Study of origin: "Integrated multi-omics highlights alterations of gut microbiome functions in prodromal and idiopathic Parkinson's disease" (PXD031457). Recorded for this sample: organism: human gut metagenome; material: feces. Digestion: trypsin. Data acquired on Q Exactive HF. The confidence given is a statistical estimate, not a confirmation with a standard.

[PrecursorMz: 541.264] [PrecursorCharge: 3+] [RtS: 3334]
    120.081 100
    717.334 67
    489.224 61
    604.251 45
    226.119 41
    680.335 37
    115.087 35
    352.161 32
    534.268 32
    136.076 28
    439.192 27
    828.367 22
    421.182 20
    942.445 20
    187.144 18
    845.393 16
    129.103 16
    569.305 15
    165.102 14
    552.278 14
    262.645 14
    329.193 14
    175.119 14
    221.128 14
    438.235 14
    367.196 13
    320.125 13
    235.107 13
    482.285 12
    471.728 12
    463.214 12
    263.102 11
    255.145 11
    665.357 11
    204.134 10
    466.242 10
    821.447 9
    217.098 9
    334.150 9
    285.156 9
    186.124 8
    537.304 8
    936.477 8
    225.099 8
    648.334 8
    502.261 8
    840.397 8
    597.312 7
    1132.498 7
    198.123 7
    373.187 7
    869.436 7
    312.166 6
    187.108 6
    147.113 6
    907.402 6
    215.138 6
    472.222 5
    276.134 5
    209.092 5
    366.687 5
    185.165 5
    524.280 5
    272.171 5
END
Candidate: DVHSLQPQLDC[+57.0215]GPR
Confidence in the match: 99%
Close rivals: none found
Elemental formula: C67H108N22O23S
Monoisotopic mass: 1620.7678 Da
Share of listed intensity explained: 54%
Cleavages seen: 11 of 13
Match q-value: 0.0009
What each peak is: 717.33 is y6, 489.22 is y4, 604.25 is y5, 226.12 is int QP, 680.34 is b6, 352.16 is b3, 534.27 is b5-H2O, 439.19 is b4, 828.37 is y7-NH3, 421.18 is b4-H2O, 942.45 is y8, 845.39 is y7, 165.10 is y3^2, 552.28 is b5, 329.19 is y3, 175.12 is y1, 471.73 is y8^2, 463.21 is y8-NH3^2, 255.15 is y2-NH3, 466.24 is int HSLQ, 334.15 is b3-H2O, 225.10 is int HS, 198.12 is int QP-CO, 312.17 is y3-NH3, 187.11 is a2, 524.28 is a5, 272.17 is y2